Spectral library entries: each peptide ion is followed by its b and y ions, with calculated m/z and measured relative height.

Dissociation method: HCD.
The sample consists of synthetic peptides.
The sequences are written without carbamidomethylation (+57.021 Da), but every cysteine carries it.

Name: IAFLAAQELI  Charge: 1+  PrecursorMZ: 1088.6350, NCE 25
MZ=132.102 | rel_int=2 | label=y1
MZ=185.128 | rel_int=8 | label=b2
MZ=245.186 | rel_int=4 | label=y2
MZ=332.197 | rel_int=66 | label=b3
MZ=374.229 | rel_int=6 | label=y3
MZ=445.281 | rel_int=28 | label=b4
MZ=502.287 | rel_int=18 | label=y4
MZ=516.318 | rel_int=53 | label=b5
MZ=573.324 | rel_int=9 | label=y5
MZ=587.355 | rel_int=51 | label=b6
MZ=644.361 | rel_int=9 | label=y6
MZ=715.414 | rel_int=39 | label=b7
MZ=757.445 | rel_int=4 | label=y7
MZ=844.456 | rel_int=100 | label=b8
MZ=904.514 | rel_int=3 | label=y8
MZ=957.540 | rel_int=25 | label=b9
MZ=975.551 | rel_int=1 | label=y9

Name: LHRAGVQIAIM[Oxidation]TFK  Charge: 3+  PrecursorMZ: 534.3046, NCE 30
MZ=147.113 | rel_int=17 | label=y1
MZ=204.129 | rel_int=2 | label=b3^2
MZ=251.150 | rel_int=11 | label=b2
MZ=268.159 | rel_int=5 | label=b5^2
MZ=294.181 | rel_int=7 | label=y2
MZ=317.693 | rel_int=11 | label=b6^2
MZ=328.178 | rel_int=2 | label=y5^2
MZ=363.696 | rel_int=3 | label=y6^2
MZ=381.722 | rel_int=100 | label=b7^2
MZ=395.229 | rel_int=8 | label=y3
MZ=407.251 | rel_int=3 | label=b3
MZ=420.238 | rel_int=2 | label=y7^2
MZ=438.264 | rel_int=25 | label=b8^2
MZ=473.783 | rel_int=17 | label=b9^2
MZ=530.325 | rel_int=5 | label=b10^2
MZ=535.310 | rel_int=8 | label=b5
MZ=542.264 | rel_int=15 | label=y4
MZ=597.831 | rel_int=1 | label=y11^2
MZ=603.842 | rel_int=3 | label=b11^2
MZ=634.378 | rel_int=31 | label=b6
MZ=654.366 | rel_int=2 | label=b12^2
MZ=655.348 | rel_int=26 | label=y5
MZ=675.882 | rel_int=17 | label=y12^2
MZ=726.385 | rel_int=51 | label=y6
MZ=744.411 | rel_int=18 | label=y13^2
MZ=762.437 | rel_int=37 | label=b7
MZ=839.470 | rel_int=24 | label=y7
MZ=875.521 | rel_int=4 | label=b8
MZ=946.558 | rel_int=4 | label=b9
MZ=967.528 | rel_int=6 | label=y8
MZ=1059.642 | rel_int=1 | label=b10
MZ=1194.655 | rel_int=1 | label=y11

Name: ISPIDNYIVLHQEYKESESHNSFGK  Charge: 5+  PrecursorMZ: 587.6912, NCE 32
MZ=147.113 | rel_int=31 | label=y1
MZ=201.123 | rel_int=96 | label=b2
MZ=204.134 | rel_int=36 | label=y2
MZ=298.176 | rel_int=9 | label=b3
MZ=345.172 | rel_int=9 | label=y6^2
MZ=351.203 | rel_int=19 | label=y3
MZ=388.688 | rel_int=15 | label=y7^2
MZ=438.235 | rel_int=15 | label=y4
MZ=471.553 | rel_int=11 | label=y12^3
MZ=496.725 | rel_int=19 | label=y9^2
MZ=552.278 | rel_int=31 | label=y5
MZ=602.940 | rel_int=100 | label=y15^3
MZ=625.294 | rel_int=12 | label=y11^2
MZ=640.330 | rel_int=17 | label=b6
MZ=640.634 | rel_int=36 | label=y16^3
MZ=673.657 | rel_int=90 | label=y17^3
MZ=689.337 | rel_int=10 | label=y6
MZ=711.352 | rel_int=32 | label=y18^3
MZ=765.706 | rel_int=15 | label=y19^3
MZ=776.369 | rel_int=34 | label=y7
MZ=835.376 | rel_int=32 | label=y14^2
MZ=842.063 | rel_int=36 | label=y21^3
MZ=879.758 | rel_int=18 | label=y22^3
MZ=903.906 | rel_int=43 | label=y15^2
MZ=905.411 | rel_int=13 | label=y8
MZ=960.448 | rel_int=23 | label=y16^2
MZ=992.443 | rel_int=18 | label=y9
MZ=1009.982 | rel_int=31 | label=y17^2
MZ=1121.486 | rel_int=10 | label=y10